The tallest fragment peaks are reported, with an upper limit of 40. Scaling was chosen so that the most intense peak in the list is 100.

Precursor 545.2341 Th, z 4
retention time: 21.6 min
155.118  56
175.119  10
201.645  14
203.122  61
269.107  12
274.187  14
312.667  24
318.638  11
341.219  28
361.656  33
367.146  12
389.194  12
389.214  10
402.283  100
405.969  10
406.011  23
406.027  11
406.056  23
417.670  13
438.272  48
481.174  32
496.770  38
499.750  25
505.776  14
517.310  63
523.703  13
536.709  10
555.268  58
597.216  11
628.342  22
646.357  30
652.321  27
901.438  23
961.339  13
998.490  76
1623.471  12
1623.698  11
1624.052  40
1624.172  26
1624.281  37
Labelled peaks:
201.645 → y3^2
203.122 → a2
402.283 → y3
499.750 → y9-H3PO4^2
517.310 → y4
628.342 → y5-H2O
646.357 → y5
901.438 → y8-H3PO4
998.490 → y9-H3PO4
Candidates, best first:
#1 VMHTQC[+57.0215]HSTPDS[+79.9663]AEDVRK, probability 90%
Calculated mass: 2176.9031 Da; Precursor error: +1.9 ppm; Backbone bonds with an ion: 3 of 17; Stretches of unproven order: V1-A13, V16-K18

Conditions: Proteolysis was carried out with trypsin. Instrument and fragmentation method: Q Exactive HF, CID.